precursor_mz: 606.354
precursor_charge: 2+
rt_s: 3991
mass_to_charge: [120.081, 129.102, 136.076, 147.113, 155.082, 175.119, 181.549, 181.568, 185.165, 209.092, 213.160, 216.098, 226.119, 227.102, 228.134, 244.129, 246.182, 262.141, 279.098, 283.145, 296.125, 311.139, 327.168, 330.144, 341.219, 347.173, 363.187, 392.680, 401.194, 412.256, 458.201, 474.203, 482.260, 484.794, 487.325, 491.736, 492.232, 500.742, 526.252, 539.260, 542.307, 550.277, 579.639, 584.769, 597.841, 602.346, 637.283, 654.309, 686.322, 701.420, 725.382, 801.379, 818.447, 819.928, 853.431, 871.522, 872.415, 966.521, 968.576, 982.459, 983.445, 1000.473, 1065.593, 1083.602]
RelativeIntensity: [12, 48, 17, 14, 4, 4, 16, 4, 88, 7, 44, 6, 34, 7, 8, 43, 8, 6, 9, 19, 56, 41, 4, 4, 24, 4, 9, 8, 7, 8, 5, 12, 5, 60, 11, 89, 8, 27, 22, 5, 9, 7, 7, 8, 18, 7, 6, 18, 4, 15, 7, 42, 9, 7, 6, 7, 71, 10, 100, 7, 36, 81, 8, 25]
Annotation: 968.58 y9, 484.79 y9 2+, 129.10 y1-H2O, 244.13 b2, 226.12 b2-H2O, 1083.60 y10, 341.22 int. QLV, 597.84 p-NH3 2+, 701.42 y6, 147.11 y1, 487.33 y4, 966.52 b9, 542.31 y10 2+, 1065.59 b10, 246.18 y2, 227.10 b2-NH3, 871.52 y8, 725.38 b7, 602.35 y5, 853.43 b8, 482.26 int. PGLVD
ID: KDPGLVDQLVK (prob. 99%)
Modified residues: none
Molecular formula: C54H94N14O17
Monoisotopic mass: 1210.6921 Da
Intensity explained: 35%
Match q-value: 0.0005
Species: Mus musculus
Order not shown by the fragments: G4-L5

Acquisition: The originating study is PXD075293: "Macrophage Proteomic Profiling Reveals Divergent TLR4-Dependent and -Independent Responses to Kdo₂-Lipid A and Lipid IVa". Sample species: Mus musculus. Recorded for this sample: strain: immortalized bone-marrow-derived macrophages (iBMDM); material: cells; genotype: wild type; treatment: Pam3CSK4 priming then transfected Kdo2-lipid A (double stimulation); time: 6 h priming then 24 h transfection. The digest was prepared with trypsin. Acquisition: HCD on LTQ Orbitrap Elite.